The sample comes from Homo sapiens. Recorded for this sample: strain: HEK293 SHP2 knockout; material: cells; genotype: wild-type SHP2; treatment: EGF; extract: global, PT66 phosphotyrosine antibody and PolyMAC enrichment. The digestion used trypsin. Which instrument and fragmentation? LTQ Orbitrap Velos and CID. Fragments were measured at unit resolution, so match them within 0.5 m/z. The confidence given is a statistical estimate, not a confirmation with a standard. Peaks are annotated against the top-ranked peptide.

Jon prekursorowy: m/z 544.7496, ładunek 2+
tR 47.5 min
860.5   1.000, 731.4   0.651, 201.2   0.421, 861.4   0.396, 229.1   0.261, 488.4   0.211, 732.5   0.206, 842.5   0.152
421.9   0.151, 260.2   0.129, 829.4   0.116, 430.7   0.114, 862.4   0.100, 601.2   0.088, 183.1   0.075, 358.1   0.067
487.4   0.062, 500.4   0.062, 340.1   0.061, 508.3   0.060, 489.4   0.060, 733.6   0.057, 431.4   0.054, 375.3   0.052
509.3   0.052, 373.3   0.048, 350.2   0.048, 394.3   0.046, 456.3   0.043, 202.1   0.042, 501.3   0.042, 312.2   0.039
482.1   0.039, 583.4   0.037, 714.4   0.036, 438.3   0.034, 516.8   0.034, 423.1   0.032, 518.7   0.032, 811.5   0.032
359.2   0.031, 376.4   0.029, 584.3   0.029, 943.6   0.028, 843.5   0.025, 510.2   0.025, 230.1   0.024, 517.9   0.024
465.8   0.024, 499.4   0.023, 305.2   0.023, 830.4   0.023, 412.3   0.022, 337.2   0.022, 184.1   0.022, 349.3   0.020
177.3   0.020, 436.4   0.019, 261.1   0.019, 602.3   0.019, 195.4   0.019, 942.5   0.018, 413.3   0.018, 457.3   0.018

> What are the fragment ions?
y6	860.5
y5	731.4
a2	201.2
y6 isotope	861.4
b2	229.1
y4	488.4
y5 isotope	732.5
y6-H2O	842.5
y6-H2O++	421.9
y2	260.2
b6	829.4
y6++	430.7
b4	601.2
b3	358.1
b3-H2O	340.1
y4 isotope	489.4
y3	375.3
b6 isotope	830.4
b4 isotope	602.3
b7	942.5

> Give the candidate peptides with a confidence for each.
DLEY(+79.97)LDLK, probability 99%

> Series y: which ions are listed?
y2, y3, y4, y5 and y6.

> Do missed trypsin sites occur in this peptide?
No.

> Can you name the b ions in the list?
b2, b3, b4, b6 and b7.

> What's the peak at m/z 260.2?
Identity of m/z 260.2: y2 - the last 2 residues (LK), charge 1+.